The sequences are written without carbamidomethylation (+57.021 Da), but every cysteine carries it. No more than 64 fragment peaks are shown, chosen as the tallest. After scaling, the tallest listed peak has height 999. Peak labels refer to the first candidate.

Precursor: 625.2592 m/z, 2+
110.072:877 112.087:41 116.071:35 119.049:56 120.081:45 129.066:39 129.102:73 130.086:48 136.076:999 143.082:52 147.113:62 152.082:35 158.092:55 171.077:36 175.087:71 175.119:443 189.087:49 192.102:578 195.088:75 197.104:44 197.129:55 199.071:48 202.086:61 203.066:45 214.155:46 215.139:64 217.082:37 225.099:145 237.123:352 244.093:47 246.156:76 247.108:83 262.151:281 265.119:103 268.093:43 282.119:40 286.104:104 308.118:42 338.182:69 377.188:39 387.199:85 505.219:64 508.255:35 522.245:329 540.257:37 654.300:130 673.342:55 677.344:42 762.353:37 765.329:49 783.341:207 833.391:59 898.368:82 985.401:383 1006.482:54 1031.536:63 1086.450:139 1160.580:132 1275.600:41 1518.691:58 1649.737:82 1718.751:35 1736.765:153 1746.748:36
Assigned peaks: 175.119 [y1]; 338.182 [y2]; 540.257 [y3]; 654.300 [y4]; 783.341 [y5]; 898.368 [y6]; 985.401 [y7]; 1086.450 [y8]; 265.119 [b2]; 158.092 [y1-NH3]; 522.245 [y3-H2O]; 765.329 [y5-H2O]; 247.108 [b2-H2O]; 237.123 [a2]; 112.087 [immonium R-NH3]; 136.076 [immonium Y]
Candidate: YTSDENW[+15.9949]YR (0.90)
Calculated mass: 1248.5047 Da; Precursor mass error: -0.7 ppm; Matched intensity: 44%; Order not fixed by the main ion series: none

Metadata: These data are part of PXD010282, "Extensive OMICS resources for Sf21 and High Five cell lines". Organisms in this study: Spodoptera frugiperda and Trichoplusia ni. The digestion used trypsin. These are deconvoluted peaks, so an ion of higher charge, the precursor included, can appear at its 1+ m/z.